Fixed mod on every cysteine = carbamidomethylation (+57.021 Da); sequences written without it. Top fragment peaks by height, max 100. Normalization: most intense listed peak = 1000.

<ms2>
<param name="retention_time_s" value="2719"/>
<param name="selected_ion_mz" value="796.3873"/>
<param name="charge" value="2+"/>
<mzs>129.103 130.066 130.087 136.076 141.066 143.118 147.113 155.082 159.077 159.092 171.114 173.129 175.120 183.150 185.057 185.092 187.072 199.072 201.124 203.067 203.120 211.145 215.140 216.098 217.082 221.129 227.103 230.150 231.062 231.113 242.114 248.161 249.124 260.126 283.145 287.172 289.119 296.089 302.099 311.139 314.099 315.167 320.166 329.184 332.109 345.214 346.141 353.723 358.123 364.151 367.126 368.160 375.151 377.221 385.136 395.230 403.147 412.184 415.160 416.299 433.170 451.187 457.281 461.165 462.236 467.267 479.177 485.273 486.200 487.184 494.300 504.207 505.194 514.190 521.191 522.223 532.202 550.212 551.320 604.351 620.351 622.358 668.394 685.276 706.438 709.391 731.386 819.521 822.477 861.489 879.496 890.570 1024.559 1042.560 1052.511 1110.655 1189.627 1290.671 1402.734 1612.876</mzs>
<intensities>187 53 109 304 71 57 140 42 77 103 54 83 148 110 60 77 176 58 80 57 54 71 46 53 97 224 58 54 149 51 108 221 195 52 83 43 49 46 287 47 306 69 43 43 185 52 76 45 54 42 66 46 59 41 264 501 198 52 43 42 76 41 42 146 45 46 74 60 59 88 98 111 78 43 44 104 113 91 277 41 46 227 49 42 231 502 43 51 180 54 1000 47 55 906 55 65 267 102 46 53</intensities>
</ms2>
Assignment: AN(deam)N(deam)TFYGLSAGVFTK - 0.98
Mods: deamidation on N2 and deamidation on N3; Chemical formula: C73H106N16O24; Intensity explained: 73%; Backbone bonds with an ion: 13 of 14; Neutral mass: 1590.760 Da
Assigned peaks: y1-H2O+ 129.103 | y1-NH3+ 130.087 | Y immonium 136.076 | int GL-CO 143.118 | y1+ 147.113 | a2+ 159.077 | int GL 171.114 | int LS-CO 173.129 | b2+ 187.072 | int N(deam)T-H2O 199.072 | int LS 201.124 | int N(deam)N(deam)-CO 203.067 | int SAG 216.098 | int N(deam)T 217.082 | int TF-CO 221.129 | y2-H2O+ 230.150 | int N(deam)N(deam) 231.062 | int TF-H2O 231.113 | y2+ 248.161 | int TF 249.124 | int FY-CO 283.145 | b3+ 302.099 | int FY 311.139 | int N(deam)N(deam)T-H2O 314.099 | int SAGV 315.167 | int GLSA 329.184 | int N(deam)N(deam)T 332.109 | int N(deam)TF-H2O 346.141 | int N(deam)TF 364.151 | int FYG 368.160 | a4+ 375.151 | y3-H2O+ 377.221 | b4-H2O+ 385.136 | y3+ 395.230 | b4+ 403.147 | int N(deam)N(deam)TF 479.177 | y4+ 494.300 | a5+ 522.223 | b5-H2O+ 532.202 | b5+ 550.212 | y5+ 551.320 | y6-H2O+ 604.351 | y6+ 622.358 | y7+ 709.391 | y8+ 822.477 | y9-H2O+ 861.489 | y9+ 879.496 | y10-H2O+ 1024.559 | y10+ 1042.560 | y11+ 1189.627 | y12+ 1290.671

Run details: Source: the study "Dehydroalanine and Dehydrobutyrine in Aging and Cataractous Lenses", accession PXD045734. Sample: Homo sapiens. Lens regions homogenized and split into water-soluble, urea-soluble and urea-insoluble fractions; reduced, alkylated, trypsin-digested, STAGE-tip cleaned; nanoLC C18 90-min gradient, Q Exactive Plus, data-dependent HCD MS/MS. Recorded for this sample: material: lens fiber cells; extract: urea-insoluble fraction; lens region: outer nucleus. Protease: trypsin. Fragmentation method: HCD.